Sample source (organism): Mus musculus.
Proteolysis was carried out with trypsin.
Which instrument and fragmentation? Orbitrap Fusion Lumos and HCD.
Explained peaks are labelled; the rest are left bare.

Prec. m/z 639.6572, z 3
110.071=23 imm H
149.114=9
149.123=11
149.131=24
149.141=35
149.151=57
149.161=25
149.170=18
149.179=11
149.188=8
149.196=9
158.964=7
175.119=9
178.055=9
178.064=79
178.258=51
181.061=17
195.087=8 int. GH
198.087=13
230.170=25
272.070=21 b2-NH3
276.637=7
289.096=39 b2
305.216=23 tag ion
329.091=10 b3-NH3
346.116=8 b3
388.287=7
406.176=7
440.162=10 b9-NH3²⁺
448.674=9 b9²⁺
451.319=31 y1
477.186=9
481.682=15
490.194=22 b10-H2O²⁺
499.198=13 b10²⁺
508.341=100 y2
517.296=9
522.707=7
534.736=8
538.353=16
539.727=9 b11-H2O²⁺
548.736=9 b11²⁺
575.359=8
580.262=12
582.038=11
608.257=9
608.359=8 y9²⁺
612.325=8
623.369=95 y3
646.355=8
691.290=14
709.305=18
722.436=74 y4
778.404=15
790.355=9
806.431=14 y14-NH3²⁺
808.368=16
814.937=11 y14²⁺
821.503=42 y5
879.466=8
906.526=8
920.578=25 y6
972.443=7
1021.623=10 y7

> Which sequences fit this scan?
C[Carbamidomethyl]QGGNNAGHTVVVDGK[TMTpro]
P(correct): 0.99

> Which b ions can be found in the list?
b2, b3, b9, b10 and b11.

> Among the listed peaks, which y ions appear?
y1, y2, y3, y4, y5, y6, y7, y9 and y14.

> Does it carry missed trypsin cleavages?
Zero missed sites.